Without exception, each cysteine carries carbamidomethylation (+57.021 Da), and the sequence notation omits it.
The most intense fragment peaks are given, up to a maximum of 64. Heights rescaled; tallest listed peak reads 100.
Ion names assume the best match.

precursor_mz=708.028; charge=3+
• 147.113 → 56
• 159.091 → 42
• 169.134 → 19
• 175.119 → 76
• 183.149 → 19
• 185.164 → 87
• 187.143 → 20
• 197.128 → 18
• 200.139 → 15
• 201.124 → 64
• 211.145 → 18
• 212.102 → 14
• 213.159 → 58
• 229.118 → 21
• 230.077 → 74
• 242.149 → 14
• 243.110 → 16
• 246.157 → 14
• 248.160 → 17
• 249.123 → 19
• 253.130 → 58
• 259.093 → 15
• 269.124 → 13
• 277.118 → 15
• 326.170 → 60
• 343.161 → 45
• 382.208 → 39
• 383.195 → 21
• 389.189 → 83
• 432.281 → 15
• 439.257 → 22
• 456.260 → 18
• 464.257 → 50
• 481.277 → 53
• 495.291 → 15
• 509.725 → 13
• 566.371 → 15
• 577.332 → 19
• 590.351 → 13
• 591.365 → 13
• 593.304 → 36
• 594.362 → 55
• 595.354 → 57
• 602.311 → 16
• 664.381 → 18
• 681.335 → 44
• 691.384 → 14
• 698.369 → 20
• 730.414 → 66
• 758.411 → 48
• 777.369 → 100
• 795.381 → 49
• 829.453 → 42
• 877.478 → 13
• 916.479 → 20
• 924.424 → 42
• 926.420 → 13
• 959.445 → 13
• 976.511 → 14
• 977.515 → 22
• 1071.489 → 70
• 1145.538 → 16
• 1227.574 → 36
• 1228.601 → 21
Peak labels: y1 = 147.113; a2 = 185.164; b2 = 213.159; y2 = 248.160; PLD internal = 326.170; y4 = 432.281; PLDL internal = 439.257; y5-H2O = 577.332; y5 = 595.354; y6 = 758.411; y7 = 829.453; y8 = 916.479; b8 = 977.515; y10 = 1145.538
What it could be:
1. VLYPLDLYNDSAYYALTK (firm, 99%)
Mods: none
Intensity explained: 25%
Backbone bonds with an ion: 9 of 17
From protein: Cytoplasmic FMR1-interacting protein 2 (Cyfip2, Q5SQX6)
Organism: Mus musculus
Neutral mass: 2121.062 Da
Peptide ends: one end was not made by the enzyme
Residues whose order the peaks leave open: V1-L2, Y3-Y8, N9-D10, A15-L16

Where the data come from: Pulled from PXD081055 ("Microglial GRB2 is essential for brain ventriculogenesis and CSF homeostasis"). This sample is of Mus musculus origin. The sample: material: whole brain; genotype: wild type (Grb2 fl/fl control). Proteolytic enzyme: trypsin. Instrument used: Q Exactive Plus. Fragmentation used: HCD.